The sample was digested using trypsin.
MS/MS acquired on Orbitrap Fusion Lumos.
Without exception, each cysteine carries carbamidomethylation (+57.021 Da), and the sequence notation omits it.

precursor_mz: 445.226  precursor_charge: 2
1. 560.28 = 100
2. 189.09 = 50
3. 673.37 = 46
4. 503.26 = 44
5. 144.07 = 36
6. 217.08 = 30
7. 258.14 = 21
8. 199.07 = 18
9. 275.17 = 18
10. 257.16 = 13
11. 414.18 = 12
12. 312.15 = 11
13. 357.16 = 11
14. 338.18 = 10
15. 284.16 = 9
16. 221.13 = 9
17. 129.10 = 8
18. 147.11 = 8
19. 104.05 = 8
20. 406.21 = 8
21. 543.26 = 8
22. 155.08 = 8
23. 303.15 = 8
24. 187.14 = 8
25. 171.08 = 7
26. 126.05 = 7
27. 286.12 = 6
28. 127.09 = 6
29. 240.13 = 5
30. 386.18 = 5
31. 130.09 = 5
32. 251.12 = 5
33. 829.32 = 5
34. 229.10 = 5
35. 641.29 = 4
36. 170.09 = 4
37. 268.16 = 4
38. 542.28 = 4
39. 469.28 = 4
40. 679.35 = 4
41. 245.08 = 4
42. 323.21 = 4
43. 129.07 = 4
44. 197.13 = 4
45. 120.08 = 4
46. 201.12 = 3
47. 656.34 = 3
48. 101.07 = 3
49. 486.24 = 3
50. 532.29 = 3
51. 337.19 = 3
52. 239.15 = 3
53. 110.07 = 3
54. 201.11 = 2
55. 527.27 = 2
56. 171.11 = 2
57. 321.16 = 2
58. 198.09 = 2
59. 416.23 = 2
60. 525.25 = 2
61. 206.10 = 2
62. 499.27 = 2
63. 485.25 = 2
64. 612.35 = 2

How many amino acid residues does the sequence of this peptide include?
8 residues.

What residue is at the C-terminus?
Lysine, K.

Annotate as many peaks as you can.
mz,ion
147.11,y(1)+
275.17,y(2)+
406.21,y(3)+
503.26,y(4)+
560.28,y(5)+
673.37,y(6)+
337.19,y(6)++
217.08,b(2)+
129.10,y(1)-H2O+
130.09,y(1)-NH3+
257.16,y(2)-H2O+
258.14,y(2)-NH3+
485.25,y(4)-H2O+
486.24,y(4)-NH3+
543.26,y(5)-NH3+
656.34,y(6)-NH3+
199.07,b(2)-H2O+
312.15,b(3)-H2O+
189.09,a(2)+
127.09,internal GP-CO
155.08,internal GP
171.11,internal LG
201.11,internal PM-CO
229.10,internal PM
268.16,internal LGP
286.12,internal GPM
357.16,internal PMQ
414.18,internal GPMQ
101.07,Imm-Q
104.05,Imm-M

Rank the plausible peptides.
DTLGPMQK (prob. 0.99)

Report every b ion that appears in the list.
b2.

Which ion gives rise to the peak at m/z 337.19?
At m/z 337.19: y(6)++, corresponding to the last 6 residues (LGPMQK), charge 2+.

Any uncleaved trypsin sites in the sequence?
Zero missed sites.

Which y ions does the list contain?
y1, y2, y3, y4, y5 and y6.